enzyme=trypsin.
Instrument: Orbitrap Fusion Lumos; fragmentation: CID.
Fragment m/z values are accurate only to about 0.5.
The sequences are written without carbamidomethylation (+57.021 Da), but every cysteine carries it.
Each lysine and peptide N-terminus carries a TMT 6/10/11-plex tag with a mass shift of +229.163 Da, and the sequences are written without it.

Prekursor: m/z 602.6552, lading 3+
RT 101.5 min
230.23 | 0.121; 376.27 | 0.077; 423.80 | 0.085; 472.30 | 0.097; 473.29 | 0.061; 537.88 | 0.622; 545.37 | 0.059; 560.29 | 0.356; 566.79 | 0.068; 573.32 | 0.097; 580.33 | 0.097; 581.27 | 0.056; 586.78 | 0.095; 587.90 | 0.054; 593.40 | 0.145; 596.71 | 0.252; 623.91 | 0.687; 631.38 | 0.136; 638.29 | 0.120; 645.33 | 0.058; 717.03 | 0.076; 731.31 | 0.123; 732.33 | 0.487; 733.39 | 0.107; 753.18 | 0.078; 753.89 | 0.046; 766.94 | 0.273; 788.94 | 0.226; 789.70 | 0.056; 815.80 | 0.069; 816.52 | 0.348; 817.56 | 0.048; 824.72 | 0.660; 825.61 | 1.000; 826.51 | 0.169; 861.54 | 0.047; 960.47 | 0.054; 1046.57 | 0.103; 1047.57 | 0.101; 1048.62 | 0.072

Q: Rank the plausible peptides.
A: ASGDGDKDAWAVR
Confidence: 0.99
Other candidates: none

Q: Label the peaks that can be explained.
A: y7²⁺ at 537.88, y9²⁺ at 623.91, y12²⁺ at 753.18, b4 at 560.29, b6 at 732.33, b7²⁺ at 545.37, b9²⁺ at 638.29, b10²⁺ at 731.31, b11²⁺ at 766.94, b12²⁺ at 816.52, y8-NH3²⁺ or y8-H2O²⁺ at 586.78, p-H2O³⁺ at 596.71, b6 13C at 733.39

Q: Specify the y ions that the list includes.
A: y7, y9 and y12.

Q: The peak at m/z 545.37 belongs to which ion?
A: The signal at m/z 545.37 corresponds to b7²⁺, namely the first 7 residues (ASGDGDK), charge 2+.

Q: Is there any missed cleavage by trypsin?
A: No cut occurred after K7, so the count is 1.